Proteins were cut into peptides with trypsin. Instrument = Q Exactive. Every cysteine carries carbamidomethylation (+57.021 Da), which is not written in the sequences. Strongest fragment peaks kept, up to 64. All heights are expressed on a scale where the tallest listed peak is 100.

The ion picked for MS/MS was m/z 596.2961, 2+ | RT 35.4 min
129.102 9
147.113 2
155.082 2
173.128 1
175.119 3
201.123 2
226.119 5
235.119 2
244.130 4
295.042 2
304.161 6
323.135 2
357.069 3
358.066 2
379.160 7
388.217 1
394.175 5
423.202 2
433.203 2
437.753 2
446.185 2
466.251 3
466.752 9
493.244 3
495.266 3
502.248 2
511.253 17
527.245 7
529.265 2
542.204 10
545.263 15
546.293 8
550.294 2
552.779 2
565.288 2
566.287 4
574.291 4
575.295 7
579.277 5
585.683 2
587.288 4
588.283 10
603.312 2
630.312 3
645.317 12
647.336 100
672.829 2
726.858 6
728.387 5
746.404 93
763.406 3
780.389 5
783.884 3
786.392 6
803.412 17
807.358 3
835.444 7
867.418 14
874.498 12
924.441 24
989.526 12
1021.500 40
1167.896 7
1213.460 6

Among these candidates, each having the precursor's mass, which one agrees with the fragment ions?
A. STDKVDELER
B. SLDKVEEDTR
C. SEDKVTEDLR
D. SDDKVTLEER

D, namely SDDKVTLEER. Matched b and y ions per candidate: 5 for A, 3 for B, 2 for C and 12 for D.

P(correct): 99%
Interpreted peaks:
175.119  y1
304.161  y2
433.203  y3
546.293  y4
647.336  y5
746.404  y6
874.498  y7
437.753  y7²⁺
989.526  y8
495.266  y8²⁺
552.779  y9²⁺
446.185  b4
529.265  y4-NH3
630.312  y5-NH3
728.387  y6-H2O
527.245  b5-H2O
587.288  prec-H2O²⁺
173.128  int. VT-CO
201.123  int. VT
244.130  int. DK